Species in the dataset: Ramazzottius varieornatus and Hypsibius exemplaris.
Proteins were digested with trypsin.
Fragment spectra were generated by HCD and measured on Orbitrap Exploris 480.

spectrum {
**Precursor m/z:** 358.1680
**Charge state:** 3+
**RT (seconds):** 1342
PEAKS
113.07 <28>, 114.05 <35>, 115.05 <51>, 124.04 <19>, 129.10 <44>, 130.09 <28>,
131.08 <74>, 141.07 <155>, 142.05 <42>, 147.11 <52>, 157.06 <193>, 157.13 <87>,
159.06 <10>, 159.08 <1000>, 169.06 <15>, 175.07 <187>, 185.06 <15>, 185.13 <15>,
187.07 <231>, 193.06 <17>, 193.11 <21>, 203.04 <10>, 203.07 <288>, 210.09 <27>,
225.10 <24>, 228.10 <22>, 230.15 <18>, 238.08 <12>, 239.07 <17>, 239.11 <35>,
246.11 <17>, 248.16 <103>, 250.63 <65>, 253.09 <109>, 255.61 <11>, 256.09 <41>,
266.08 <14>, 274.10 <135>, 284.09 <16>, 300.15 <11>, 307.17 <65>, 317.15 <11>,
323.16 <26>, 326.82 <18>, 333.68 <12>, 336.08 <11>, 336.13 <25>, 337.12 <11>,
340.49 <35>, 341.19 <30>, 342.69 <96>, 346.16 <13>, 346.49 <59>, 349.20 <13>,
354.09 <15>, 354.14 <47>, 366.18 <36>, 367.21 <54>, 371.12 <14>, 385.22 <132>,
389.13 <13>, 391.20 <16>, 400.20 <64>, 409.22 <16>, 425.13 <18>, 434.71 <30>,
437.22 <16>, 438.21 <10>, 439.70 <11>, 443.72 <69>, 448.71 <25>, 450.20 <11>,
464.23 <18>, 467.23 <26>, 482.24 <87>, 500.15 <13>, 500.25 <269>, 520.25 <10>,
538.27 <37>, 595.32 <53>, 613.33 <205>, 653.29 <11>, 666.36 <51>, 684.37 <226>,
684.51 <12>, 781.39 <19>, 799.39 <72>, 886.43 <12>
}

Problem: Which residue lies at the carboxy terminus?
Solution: Lysine, i.e. K.

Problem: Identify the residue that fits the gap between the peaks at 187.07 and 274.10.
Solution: The observed gap, 87.03, agrees with the residue mass of serine (S), 87.03.

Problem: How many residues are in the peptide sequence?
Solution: A total of 10 residues.

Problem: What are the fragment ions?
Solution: y(1) 147.11; y(2) 248.16; y(3) 385.22; y(3)^2 193.11; y(4) 500.25; y(4)^2 250.63; y(5) 613.33; y(5)^2 307.17; y(6) 684.37; y(6)^2 342.69; y(7) 799.39; y(7)^2 400.20; y(8) 886.43; y(8)^2 443.72; b(2) 187.07; b(3) 274.10; b(4) 389.13; y(1)-18 129.10; y(1)-17 130.09; y(2)-18 230.15; y(3)-18 367.21; y(4)-18 482.24; y(5)-18 595.32; y(6)-18 666.36; y(6)-18^2 333.68; y(7)-18 781.39; y(7)-18^2 391.20; y(8)-18^2 434.71; b(2)-18 169.06; b(3)-18 256.09; b(4)-18 371.12; a(2) 159.08; a(3) 246.11; internal-AI-28 157.13; internal-SD-28 175.07; internal-SD-18 185.06; internal-AI 185.13; internal-SD 203.07; internal-DH-28 225.10; internal-HT 239.11; internal-DH 253.09; internal-DAI 300.15; internal-DHT-18 336.13; internal-DHT 354.14; internal-IDH 366.18; internal-AIDH 437.22; internal-IDHT 467.23

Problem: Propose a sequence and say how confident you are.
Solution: DASDAIDHTK [99%]

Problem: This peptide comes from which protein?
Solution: LEA4 (RvY_17897-1, A0A1D1W3U5, Ramazzottius varieornatus), residues 13 to 22.

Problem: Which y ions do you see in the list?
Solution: y1, y2, y3, y4, y5, y6, y7 and y8.